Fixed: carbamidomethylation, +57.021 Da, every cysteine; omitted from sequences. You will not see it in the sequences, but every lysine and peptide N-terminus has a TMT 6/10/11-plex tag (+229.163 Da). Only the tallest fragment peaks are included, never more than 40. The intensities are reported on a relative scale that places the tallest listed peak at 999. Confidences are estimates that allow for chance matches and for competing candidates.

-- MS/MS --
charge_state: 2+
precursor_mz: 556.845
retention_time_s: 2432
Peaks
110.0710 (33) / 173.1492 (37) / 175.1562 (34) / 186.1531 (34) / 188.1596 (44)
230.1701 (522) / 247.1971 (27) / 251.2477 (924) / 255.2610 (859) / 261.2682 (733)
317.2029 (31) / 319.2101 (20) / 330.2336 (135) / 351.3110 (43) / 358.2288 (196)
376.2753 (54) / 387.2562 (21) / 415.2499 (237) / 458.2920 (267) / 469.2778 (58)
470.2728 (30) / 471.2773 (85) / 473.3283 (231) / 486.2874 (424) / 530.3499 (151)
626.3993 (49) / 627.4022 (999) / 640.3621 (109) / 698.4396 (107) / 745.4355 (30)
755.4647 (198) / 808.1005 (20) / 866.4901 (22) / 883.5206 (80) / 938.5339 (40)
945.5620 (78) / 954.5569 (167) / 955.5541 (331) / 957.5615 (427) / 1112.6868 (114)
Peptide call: QGAPGPK - very high
Mods: only the fixed ones
Bond coverage: 6 of 6
From protein: Collagen, type IV, alpha (MGAL_10B056450, A0A8B6EZ83)
Protein's organism: Mytilus galloprovincialis
Order not fixed by the main ion series: none
Fragment ions: 230.1701 = whole tag | 330.2336 = a1+ | 358.2288 = b1+ | 376.2753 = y1+ | 387.2562 = a2+ | 415.2499 = b2+ | 458.2920 = a3+ | 473.3283 = y2+ | 486.2874 = b3+ | 530.3499 = y3+ | 627.4022 = y4+ | 640.3621 = b5+ | 698.4396 = y5+ | 755.4647 = y6+ | 1112.6868 = precursor+

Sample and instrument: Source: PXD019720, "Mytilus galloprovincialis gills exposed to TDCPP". The sample originates from Mytilus galloprovincialis. Sample conditions: run type: fraction series; material: gills; mixed conditions: control, solvent control (acetone) and TDCPP 10 µg/L at 7 and 28 days; extract: high pH reversed-phase peptide fraction; fraction: fraction 5. Digestion was done with trypsin. Which instrument? LTQ Orbitrap Elite.